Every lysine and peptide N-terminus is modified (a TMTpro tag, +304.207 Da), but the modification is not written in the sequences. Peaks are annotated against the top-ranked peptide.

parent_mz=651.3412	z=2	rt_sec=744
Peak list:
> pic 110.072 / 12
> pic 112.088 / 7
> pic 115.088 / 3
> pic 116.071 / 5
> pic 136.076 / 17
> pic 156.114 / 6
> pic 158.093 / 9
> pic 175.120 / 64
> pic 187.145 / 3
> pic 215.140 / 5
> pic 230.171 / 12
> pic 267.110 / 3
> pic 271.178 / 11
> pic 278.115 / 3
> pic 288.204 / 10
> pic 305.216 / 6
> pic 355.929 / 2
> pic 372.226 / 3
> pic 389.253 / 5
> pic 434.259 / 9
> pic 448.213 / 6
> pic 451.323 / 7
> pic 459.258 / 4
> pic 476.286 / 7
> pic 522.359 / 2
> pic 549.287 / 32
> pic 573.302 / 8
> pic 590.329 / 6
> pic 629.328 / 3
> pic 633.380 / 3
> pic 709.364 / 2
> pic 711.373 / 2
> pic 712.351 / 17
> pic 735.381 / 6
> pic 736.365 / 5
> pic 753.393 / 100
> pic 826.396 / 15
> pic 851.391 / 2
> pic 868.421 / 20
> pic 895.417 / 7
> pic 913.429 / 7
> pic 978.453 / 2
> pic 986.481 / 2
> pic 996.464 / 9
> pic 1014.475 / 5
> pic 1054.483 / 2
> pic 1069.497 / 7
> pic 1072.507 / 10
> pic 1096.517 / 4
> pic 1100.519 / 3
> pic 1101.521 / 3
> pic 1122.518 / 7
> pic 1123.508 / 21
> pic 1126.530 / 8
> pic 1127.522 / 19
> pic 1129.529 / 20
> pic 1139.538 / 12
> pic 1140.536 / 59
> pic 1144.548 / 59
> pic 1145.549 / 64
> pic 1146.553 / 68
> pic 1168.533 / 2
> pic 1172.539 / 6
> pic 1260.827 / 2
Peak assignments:
| m/z | ion |
|---|---|
| 175.120 | y1 |
| 288.204 | y2 |
| 389.253 | y3 |
| 476.286 | y4 |
| 590.329 | y5 |
| 753.393 | y6 |
| 868.421 | y7 |
| 434.259 | b1 |
| 549.287 | b2 |
| 712.351 | b3 |
| 826.396 | b4 |
| 913.429 | b5 |
| 1014.475 | b6 |
| 158.093 | y1-NH3 |
| 271.178 | y2-NH3 |
| 372.226 | y3-NH3 |
| 459.258 | y4-NH3 |
| 573.302 | y5-NH3 |
| 735.381 | y6-H2O |
| 736.365 | y6-NH3 |
| 851.391 | y7-NH3 |
| 895.417 | b5-H2O |
| 996.464 | b6-H2O |
| 986.481 | a6 |
| 187.145 | int TL-CO |
| 215.140 | int TL |
| 278.115 | int YN |
| 112.088 | R-NH3 immonium |
| 136.076 | Y immonium |
| 305.216 | tag ion |
Top candidate: EDYNSTLR
Estimated probability: 0.50
Competing matches: EDYNSTIR (0.50)
I/L variants: identical fragment masses.

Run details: The sample was obtained from Mus musculus. Sample details: run type: fraction series; material: white adipose tissue; fraction: basic pH reverse phase fraction 12. Protein cleavage by trypsin. Fragmentation by HCD; spectra measured on Q Exactive HF.